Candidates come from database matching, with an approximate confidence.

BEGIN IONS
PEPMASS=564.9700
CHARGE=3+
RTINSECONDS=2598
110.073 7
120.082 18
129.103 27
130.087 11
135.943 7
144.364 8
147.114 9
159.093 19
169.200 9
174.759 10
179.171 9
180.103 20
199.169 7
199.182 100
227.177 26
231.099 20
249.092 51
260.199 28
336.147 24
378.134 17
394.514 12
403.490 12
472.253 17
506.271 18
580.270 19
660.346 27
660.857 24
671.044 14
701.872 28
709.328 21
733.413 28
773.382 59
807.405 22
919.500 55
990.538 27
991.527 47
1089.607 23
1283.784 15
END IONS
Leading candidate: LLM(+15.99)TEVAWTKDELK (0.99)
Molecular formula: C76H125N17O24S | Theoretical neutral mass: 1691.8804 Da | Error: +4.6 ppm | Matched intensity: 44% | Backbone bonds with an ion: 8 of 13 | Protein's organism: Homo sapiens
Peak identities: 147.114 = y1 +K; 260.199 = y2 +L; 733.413 = y6; 919.500 = y7 +W; 990.538 = y8 +A; 1089.607 = y9 +V; 660.346 = y11^2 +TE; 227.177 = b2 +LL; 129.103 = y1-18; 130.087 = y1-17; 199.182 = a2; 378.134 = M(+15.99)TE internal; 159.093 = Imm-W

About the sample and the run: Derived from Homo sapiens. For digestion, trypsin was used. Fragmentation used: HCD.